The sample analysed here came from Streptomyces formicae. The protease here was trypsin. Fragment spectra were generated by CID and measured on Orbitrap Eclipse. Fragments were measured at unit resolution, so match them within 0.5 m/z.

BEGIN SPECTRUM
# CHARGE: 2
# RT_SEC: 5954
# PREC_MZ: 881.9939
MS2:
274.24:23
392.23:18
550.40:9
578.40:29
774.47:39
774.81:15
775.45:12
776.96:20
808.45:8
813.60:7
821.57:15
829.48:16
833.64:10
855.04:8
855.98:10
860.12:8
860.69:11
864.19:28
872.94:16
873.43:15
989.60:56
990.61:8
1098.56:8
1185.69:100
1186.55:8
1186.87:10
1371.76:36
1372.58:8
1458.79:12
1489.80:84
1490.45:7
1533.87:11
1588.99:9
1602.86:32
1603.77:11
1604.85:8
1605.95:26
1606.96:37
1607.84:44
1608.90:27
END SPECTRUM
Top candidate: [+304.2071]-SWPVPFATLADVR, high
Mods: a TMTpro tag on the N-terminus | Chemical formula: C77[13C]7H128N18[15N]2O21 | Theoretical neutral mass: 1761.9738 Da | Precursor error: -0.3 ppm | Matched intensity: 51% | Bonds covered: 5 of 12 | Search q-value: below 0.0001 | Observed mass: 1761.973 Da | Order taken from the database: P3-V4, P5-D11
Fragment matches:
274.24 y2
392.23 b1
550.40 a2
578.40 b2
774.47 b4
872.94 parent-18^2
989.60 y9
1185.69 y11
1186.55 y11+i
1371.76 y12
1372.58 y12+i
1489.80 b11
1588.99 b12